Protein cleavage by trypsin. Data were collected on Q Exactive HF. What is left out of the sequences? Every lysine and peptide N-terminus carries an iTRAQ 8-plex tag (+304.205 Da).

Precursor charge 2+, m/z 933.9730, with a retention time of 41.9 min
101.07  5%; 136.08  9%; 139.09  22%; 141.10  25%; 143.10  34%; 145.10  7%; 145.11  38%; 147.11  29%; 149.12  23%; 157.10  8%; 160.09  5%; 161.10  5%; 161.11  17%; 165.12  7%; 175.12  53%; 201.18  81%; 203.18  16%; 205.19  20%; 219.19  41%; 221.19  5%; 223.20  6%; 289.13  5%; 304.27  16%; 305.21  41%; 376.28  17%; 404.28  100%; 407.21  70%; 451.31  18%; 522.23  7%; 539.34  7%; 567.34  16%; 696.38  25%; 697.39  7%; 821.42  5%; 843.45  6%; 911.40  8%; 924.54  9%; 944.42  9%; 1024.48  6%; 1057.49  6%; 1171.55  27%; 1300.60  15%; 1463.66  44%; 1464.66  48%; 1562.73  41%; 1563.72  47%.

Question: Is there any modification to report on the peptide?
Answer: Nope.

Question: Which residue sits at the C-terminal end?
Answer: Arginine, R.

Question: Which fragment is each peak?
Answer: 101.07 is imm. Q | 136.08 is imm. Y | 175.12 is y1+ | 289.13 is y2-NH3+ | 376.28 is a1+ | 404.28 is b1+ | 407.21 is y3+ | 522.23 is y4+ | 539.34 is a2+ | 567.34 is b2+ | 696.38 is b3+ | 843.45 is b4+ | 911.40 is y7+ | 1024.48 is y8+ | 1171.55 is y9+ | 1300.60 is y10+ | 1463.66 is y11+ | 1464.66 is y11+ iso1

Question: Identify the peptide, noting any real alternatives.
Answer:
* VYEFLNQFDTMR (prob. 0.99)

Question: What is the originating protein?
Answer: 26S proteasome non-ATPase regulatory subunit 3 (A0A3Q1G142), residues 201 to 212; number of other genes with the same peptide: 1.

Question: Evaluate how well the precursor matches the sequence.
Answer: theoretical_mz=933.9717; error=+1.4 ppm.

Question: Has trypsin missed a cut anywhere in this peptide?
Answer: None present.